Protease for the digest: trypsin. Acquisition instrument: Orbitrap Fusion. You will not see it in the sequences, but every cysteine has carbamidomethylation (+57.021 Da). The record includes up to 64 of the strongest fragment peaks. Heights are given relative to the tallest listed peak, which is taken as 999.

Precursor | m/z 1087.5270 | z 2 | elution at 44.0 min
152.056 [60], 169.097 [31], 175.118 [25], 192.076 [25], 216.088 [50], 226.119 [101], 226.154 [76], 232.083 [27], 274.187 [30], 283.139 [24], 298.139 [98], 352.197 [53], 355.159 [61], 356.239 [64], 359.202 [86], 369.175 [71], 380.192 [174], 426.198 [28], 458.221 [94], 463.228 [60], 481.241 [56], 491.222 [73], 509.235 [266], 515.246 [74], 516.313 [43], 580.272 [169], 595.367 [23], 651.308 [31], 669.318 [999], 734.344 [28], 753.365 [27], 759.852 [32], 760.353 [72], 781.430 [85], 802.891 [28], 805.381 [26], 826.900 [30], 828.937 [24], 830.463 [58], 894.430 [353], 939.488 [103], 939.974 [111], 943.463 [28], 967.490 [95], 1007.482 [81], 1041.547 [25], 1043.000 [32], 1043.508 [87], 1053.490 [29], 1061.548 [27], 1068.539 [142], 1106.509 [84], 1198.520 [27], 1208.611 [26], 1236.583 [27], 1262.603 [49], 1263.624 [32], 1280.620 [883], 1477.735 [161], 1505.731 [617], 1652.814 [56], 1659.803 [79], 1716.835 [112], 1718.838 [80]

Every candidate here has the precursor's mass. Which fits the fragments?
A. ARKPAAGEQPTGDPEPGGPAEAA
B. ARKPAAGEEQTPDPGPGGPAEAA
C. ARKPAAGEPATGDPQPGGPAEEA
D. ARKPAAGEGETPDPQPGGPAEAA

Choose D, ARKPAAGEGETPDPQPGGPAEAA.

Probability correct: 99%
Labelled peaks:
ion	m/z
internal PA	169.097
internal PQ	226.119
internal KP	226.154
internal QPG	283.139
internal PAE	298.139
internal GPAE	355.159
b3	356.239
internal PAEA	369.175
internal PQPG	380.192
internal PAAGE	426.198
y5	458.221
internal PGGPAE	509.235
y6	515.246
b6	595.367
y8-H2O	651.308
y8	669.318
b15++	753.365
b8	781.430
y10	894.430
b10	967.490
b21++	1007.482
b22++	1043.000
b11	1068.539
y12	1106.509
b13-H2O	1262.603
b13	1280.620
a15	1477.735
b15	1505.731
b17	1659.803
b18	1716.835